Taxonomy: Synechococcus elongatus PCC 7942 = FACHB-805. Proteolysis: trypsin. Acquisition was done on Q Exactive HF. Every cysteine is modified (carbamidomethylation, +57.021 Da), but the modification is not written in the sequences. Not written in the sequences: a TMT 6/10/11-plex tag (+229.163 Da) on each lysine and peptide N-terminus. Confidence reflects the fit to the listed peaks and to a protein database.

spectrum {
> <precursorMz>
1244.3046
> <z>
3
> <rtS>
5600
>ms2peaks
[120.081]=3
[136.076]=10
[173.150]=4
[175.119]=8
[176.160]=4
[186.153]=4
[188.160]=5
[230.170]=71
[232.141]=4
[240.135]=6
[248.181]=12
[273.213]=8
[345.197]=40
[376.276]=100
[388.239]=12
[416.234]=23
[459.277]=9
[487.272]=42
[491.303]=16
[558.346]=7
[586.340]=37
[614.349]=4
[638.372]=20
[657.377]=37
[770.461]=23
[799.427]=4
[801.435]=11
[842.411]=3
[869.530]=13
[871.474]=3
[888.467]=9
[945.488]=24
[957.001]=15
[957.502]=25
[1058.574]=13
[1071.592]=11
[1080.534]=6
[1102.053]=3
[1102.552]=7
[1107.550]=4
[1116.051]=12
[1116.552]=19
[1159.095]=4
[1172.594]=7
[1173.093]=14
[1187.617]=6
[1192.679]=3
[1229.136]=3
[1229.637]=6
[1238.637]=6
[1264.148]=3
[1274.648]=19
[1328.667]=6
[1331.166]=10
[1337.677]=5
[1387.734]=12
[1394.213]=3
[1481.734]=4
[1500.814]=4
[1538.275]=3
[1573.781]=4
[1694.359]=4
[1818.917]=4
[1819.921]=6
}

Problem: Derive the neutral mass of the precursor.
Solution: (m/z − 1.00728) × 3 = 3729.892 Da.

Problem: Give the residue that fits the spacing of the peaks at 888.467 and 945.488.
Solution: It works out to 57.021, which fits glycine (G) (residue mass 57.021).

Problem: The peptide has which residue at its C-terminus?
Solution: It is lysine (K).

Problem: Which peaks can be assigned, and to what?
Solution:
y1 +K	376.276
y2 +D	491.303
y3 +F	638.372
y4 +Y	801.435
y5 +S	888.467
y6 +G	945.488
y7 +L	1058.574
y8 +E	1187.617
y9 +S	1274.648
y10 +I	1387.734
y11 +I	1500.814
y14 +CSA	1818.917
b1 +D	345.197
b2 +A	416.234
b3 +A	487.272
b4 +V	586.340
b5 +A	657.377
b6 +I	770.461
b7 +V	869.530
b9 +SD	1071.592
b10++ +R	614.349
b17++	957.001
b19++ +CS	1080.534
b20++ +A	1116.051
b21++ +I	1172.594
b22++ +I	1229.136
b23-NH3++	1264.148
b24-NH3++	1328.667
b28-H2O++	1538.275
a2	388.239
a3	459.277
a4	558.346
p-NH3+++	1238.637
imm(F)	120.081
imm(Y)	136.076
tag ion	230.170
b17++ 13C	957.502
b20++ 13C	1116.552
b21++ 13C	1173.093
b22++ 13C	1229.637
y14 13C	1819.921

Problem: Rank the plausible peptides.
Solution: DAAVAIVSDRNGITQGDCSAIISELGSYFDK (0.99)

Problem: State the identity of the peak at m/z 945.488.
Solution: m/z: 945.488 | Ion: y6 | Description: the last 6 residues (GSYFDK), charge 1+